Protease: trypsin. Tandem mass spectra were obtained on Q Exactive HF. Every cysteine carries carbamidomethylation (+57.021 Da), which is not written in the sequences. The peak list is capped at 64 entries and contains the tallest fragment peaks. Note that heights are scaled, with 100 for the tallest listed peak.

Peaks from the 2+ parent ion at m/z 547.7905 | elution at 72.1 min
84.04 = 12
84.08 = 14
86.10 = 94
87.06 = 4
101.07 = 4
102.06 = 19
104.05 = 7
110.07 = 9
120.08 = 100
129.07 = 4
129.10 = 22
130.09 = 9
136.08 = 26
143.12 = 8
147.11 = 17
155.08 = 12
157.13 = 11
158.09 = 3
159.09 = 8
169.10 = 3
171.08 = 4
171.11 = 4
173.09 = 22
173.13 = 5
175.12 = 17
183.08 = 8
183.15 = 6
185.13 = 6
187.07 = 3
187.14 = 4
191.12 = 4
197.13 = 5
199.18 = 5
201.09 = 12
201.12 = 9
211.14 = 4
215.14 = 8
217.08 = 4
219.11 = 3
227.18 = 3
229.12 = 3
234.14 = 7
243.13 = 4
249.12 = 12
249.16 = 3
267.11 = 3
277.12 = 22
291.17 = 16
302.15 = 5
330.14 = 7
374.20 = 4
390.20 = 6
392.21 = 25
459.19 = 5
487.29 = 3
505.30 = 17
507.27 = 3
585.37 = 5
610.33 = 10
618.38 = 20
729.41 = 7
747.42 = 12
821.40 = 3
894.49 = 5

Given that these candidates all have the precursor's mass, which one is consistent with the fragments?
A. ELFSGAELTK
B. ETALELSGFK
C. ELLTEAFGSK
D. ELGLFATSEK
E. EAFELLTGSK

E fits best.

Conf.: 99%
Ion assignments: 84.04 is imm E-H2O; 84.08 is imm K-NH3; 86.10 is imm L/I; 102.06 is a1; 120.08 is imm F; 129.10 is y1-H2O; 130.09 is y1-NH3; 147.11 is y1; 173.09 is a2; 183.08 is b2-H2O; 187.14 is internal LT-CO; 191.12 is internal AF-CO; 197.13 is internal LT-H2O; 199.18 is internal LL-CO; 201.09 is b2; 215.14 is internal LT; 219.11 is internal AF; 227.18 is internal LL; 234.14 is y2; 243.13 is internal EL; 249.12 is internal FE-CO; 277.12 is internal FE; 291.17 is y3; 330.14 is b3-H2O; 374.20 is y4-H2O; 390.20 is internal FEL; 392.21 is y4; 459.19 is b4-H2O; 487.29 is y5-H2O; 505.30 is y5; 618.38 is y6; 729.41 is y7-H2O; 747.42 is y7; 894.49 is y8